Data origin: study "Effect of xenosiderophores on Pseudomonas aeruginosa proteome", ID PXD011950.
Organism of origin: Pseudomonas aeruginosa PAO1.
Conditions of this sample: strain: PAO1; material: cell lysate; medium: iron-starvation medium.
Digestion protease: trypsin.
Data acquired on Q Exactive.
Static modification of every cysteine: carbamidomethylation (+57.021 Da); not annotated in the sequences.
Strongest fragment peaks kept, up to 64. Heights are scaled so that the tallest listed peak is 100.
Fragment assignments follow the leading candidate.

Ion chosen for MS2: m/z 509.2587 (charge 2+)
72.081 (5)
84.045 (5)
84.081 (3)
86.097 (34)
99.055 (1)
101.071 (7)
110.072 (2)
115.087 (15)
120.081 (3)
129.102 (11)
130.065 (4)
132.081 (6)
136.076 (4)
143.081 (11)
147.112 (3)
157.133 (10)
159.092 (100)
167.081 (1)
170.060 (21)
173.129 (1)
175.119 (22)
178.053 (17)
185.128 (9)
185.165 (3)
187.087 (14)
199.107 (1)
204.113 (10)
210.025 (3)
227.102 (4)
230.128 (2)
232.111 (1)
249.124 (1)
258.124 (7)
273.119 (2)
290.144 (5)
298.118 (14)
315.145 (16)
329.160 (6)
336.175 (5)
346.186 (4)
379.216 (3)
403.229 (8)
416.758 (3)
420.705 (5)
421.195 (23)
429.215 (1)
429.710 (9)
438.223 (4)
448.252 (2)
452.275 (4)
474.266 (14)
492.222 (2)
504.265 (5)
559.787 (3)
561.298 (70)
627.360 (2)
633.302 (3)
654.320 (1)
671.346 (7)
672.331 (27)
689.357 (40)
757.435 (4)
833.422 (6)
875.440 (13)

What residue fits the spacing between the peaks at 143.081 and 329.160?
Taking the difference yields 186.079, in agreement with tryptophan (W), residue mass 186.079.

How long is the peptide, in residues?
9 residues.

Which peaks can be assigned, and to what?
175.119: y1, 290.144: y2, 403.229: y3, 474.266: y4, 561.298: y5, 689.357: y6, 875.440: y7, 438.223: y7^2, 143.081: b2, 329.160: b3, 273.119: y2-NH3, 671.346: y6-H2O, 672.331: y6-NH3, 336.175: y6-H2O^2, 429.215: y7-H2O^2, 429.710: y7-NH3^2, 115.087: a2, 157.133: internal-AL-CO, 185.128: internal-AL, 230.128: internal-AW-CO, 258.124: internal-AW, 315.145: internal-WQ, 84.045: immonium Q-NH3, 86.097: immonium L/I, 101.071: immonium Q, 159.092: immonium W

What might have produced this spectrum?
AAWQSALDR, 99%

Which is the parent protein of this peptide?
Probable non-ribosomal peptide synthetase (PA2402, Q9I179), residues 4128 to 4136.

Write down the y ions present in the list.
y1, y2, y3, y4, y5, y6 and y7.